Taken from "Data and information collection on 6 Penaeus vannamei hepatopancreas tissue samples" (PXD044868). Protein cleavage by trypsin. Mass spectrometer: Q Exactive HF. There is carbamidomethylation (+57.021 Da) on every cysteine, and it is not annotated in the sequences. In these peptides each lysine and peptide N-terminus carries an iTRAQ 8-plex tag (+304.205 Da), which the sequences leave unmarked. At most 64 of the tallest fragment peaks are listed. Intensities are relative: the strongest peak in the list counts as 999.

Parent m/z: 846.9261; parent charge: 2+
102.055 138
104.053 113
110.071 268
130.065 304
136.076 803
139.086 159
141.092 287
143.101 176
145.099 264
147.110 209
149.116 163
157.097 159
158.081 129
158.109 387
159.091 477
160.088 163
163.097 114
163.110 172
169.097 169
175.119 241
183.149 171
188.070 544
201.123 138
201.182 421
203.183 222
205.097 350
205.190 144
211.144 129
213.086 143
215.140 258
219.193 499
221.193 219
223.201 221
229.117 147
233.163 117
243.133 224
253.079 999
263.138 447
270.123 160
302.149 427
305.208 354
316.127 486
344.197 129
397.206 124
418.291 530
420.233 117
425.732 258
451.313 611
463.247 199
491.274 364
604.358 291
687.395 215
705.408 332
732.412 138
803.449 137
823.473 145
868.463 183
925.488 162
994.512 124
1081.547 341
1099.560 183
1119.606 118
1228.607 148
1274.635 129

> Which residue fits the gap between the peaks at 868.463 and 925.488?
Peak-to-peak difference 57.025; matches glycine (G), residue mass 57.021.

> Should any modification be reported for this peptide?
No, there is none to report.

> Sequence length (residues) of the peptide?
12 amino acid residues.

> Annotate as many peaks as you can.
136.076: immonium Y, 316.127: y2-H2O, 159.091: immonium W, 491.274: b2, 205.097: y1, 1081.547: b8-H2O, 705.408: b4, 604.358: b3, 687.395: b4-H2O, 868.463: b5, 1099.560: b8, 925.488: b6, 1228.607: b9-H2O, 102.055: immonium E, 994.512: b7-H2O

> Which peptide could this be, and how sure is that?
GEITYGSSFLEW 99%